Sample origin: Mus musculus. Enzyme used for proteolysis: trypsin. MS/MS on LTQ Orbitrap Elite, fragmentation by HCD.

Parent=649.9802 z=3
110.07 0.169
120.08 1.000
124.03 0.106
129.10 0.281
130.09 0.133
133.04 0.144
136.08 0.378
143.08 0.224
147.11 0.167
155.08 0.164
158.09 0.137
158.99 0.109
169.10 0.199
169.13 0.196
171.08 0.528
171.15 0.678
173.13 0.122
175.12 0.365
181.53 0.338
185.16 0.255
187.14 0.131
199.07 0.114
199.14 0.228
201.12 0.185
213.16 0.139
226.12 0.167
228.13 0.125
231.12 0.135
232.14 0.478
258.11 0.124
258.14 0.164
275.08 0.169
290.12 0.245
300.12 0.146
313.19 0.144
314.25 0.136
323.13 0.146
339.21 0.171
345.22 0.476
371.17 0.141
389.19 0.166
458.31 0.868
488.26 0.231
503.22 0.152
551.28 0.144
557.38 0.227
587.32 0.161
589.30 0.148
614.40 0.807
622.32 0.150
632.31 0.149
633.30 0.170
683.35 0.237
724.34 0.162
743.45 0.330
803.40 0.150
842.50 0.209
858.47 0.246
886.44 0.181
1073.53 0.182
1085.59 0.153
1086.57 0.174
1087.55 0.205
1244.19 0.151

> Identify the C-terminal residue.
Arginine (R)

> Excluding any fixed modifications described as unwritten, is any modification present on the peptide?
Yes; carbamidomethylation on C8 and deamidation on Q12.

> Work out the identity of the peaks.
imm. C(cam) = 133.04 | y1-NH3 = 158.09 | a2 = 171.15 | y1 = 175.12 | b2 = 199.14 | y2 = 232.14 | int VSA = 258.14 | int SAM = 290.12 | b4-H2O = 339.21 | y3 = 345.22 | int VSAM = 389.19 | y4 = 458.31 | b5 = 488.26 | y5 = 557.38 | b6 = 587.32 | y6 = 614.40 | b7-H2O = 683.35 | y7 = 743.45 | y8 = 858.47 | y10 = 1087.55

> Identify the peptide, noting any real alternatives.
VVSAMVNC(cam)NDDQ(deam)GVLLGR - 98%

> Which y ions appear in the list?
y1, y2, y3, y4, y5, y6, y7, y8 and y10.

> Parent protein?
Protein-glutamine gamma-glutamyltransferase 2 (Tgm2, P21981), residues 223 to 240.